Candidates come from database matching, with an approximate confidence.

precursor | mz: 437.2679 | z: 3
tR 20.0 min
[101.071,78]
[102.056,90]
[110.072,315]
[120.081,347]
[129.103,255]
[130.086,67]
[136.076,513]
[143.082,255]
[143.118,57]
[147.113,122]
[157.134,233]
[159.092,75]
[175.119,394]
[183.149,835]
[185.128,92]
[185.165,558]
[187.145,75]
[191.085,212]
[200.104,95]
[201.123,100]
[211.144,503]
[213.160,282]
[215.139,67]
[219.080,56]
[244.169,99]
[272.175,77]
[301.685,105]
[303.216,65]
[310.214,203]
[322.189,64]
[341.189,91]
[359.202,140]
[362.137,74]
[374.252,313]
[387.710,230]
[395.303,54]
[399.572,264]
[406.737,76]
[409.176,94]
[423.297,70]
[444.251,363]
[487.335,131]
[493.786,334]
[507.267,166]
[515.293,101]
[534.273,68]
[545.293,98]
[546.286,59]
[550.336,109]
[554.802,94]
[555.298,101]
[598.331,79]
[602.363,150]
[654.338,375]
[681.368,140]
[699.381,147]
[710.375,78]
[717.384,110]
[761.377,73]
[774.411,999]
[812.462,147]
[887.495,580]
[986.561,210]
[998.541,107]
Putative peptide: LPIVIGDDIAKR 99%
Formula: C59H104N16O17
Error: +4.1 ppm
Share of listed intensity explained: 60%
Bonds covered: 11 of 11
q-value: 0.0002
Protein: DUF1496 domain-containing protein (VC_1744, Q9KR98)
Species: Vibrio cholerae
Precursor neutral mass: 1308.782 Da
Order not fixed by the main ion series: none
Assignments:
  157.134 int(IA-CO)
  175.119 y1
  183.149 a2
  185.128 int(IA)
  185.165 int(IV-CO)
  211.144 b2
  213.160 int(IV)
  244.169 y4++
  301.685 y5++
  303.216 y2
  310.214 int(PIV)
  359.202 y6++
  374.252 y3
  387.710 y7++
  395.303 a4
  399.572 y11+++
  423.297 b4
  444.251 y8++
  487.335 y4
  493.786 y9++
  602.363 y5
  699.381 y6-H2O
  717.384 y6
  774.411 y7
  887.495 y8
  986.561 y9

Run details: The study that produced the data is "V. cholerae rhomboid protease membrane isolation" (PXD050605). The sample comes from Vibrio cholerae O1 biovar El Tor str. N16961. Sample details: strain: N16961; material: membrane fraction; fraction: gel band 10. Proteins were cut into peptides with trypsin. Mass spectrometer used: Orbitrap Fusion Lumos.